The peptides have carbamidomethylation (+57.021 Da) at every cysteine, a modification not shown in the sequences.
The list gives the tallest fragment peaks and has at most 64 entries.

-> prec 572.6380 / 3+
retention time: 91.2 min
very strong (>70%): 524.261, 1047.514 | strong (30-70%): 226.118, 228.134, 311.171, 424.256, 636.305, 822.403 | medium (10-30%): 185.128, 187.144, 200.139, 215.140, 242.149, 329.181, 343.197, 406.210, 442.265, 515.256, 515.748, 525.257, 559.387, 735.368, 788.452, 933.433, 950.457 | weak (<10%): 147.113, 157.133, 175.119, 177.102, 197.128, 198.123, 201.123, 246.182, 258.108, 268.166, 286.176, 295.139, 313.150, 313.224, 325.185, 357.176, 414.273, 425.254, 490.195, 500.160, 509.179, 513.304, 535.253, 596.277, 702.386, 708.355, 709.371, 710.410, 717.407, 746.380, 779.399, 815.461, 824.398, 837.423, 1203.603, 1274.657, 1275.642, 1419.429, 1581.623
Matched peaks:
147.113: y1+ +K
246.182: y2+ +V
406.210: y3+ +C
535.253: y4+ +E
636.305: y5+ +T
735.368: y6+ +V
822.403: y7+ +S
950.457: y8+ +Q
1047.514: y9+ +P
524.261: y9++
1203.603: y11+ +GV
1274.657: y12+ +A
228.134: b2+ +[+43.0058]-AI
329.181: b3+ +T
442.265: b4+ +I
513.304: b5+ +A
933.433: y8-NH3+
515.256: y9-H2O++
515.748: y9-NH3++
311.171: b3-H2O+
424.256: b4-H2O+
200.139: a2+
414.273: a4+
157.133: internal IA-CO
185.128: internal IA
187.144: internal IT-CO
197.128: internal VP
198.123: internal PQ-CO
201.123: internal VT
215.140: internal IT
226.118: internal PQ
242.149: internal IAG
268.166: internal TIA-H2O
286.176: internal TIA
295.139: internal PQS-H2O
313.150: internal PQS
325.185: internal VPQ
343.197: internal TIAG
490.195: internal VTEC
Putative peptide: [+43.0058]-AITIAGVPQSVTECVK
Estimated probability: 99%
Mods: carbamylation on the N-terminus
Elemental formula: C73H126N20O25S
Monoisotopic mass: 1714.8924 Da
Matched intensity: 82%
From protein: Poly(rC)-binding protein 1 (PCBP1, Q15365)
Residues: 145-160
Organism: Homo sapiens

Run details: The sample originates from Homo sapiens. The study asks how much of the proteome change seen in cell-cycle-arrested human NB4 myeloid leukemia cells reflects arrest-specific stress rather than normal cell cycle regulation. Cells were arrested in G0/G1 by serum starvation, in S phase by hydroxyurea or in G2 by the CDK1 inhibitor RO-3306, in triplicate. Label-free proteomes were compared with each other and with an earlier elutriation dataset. Sample conditions: strain: NB4; material: cells; medium: RPMI-1640; method: label-free nanoLC-MS/MS, Q Exactive, Top10 HCD. Protease used: trypsin. Acquired with HCD fragmentation.